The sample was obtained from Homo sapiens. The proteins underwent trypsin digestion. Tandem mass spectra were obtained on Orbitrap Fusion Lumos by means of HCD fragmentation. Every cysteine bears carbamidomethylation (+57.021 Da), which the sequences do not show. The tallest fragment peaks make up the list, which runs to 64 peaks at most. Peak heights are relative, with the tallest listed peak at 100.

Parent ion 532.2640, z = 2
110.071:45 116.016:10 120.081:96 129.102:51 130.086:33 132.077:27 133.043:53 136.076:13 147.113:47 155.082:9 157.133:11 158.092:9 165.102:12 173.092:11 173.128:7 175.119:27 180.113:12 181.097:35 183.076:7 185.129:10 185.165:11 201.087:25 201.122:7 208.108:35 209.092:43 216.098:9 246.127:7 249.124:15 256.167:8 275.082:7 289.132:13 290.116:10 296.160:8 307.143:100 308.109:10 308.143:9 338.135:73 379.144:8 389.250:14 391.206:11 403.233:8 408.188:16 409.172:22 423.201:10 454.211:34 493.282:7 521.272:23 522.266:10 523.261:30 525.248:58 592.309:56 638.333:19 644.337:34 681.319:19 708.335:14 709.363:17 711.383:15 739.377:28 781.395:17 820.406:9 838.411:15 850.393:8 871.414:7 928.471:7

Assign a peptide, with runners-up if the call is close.
QPEAIAFCK, 99%

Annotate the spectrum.
307.14 y2, 120.08 F immonium, 338.14 b3-NH3, 525.25 y4, 592.31 b6-H2O, 133.04 C(cam) immonium, 129.10 y1-H2O, 147.11 y1, 209.09 b2-NH3, 208.11 b2-H2O, 454.21 y3, 130.09 y1-NH3, 523.26 p-H2O^2+, 739.38 b7-H2O, 201.09 int(EA), 521.27 b5-H2O, 409.17 b4-NH3, 638.33 y5, 709.36 y6, 408.19 b4-H2O, 838.41 y7, 289.13 y2-H2O, 173.09 int(EA-CO), 157.13 int(AI-CO), 290.12 y2-NH3, 185.13 int(AI), 820.41 y7-H2O, 403.23 int(AIAF), 256.17 int(AIA), 379.14 int(AFC), 183.08 int(EA-H2O)

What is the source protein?
E3 ubiquitin-protein ligase listerin (LTN1, O94822), residues 179 to 187.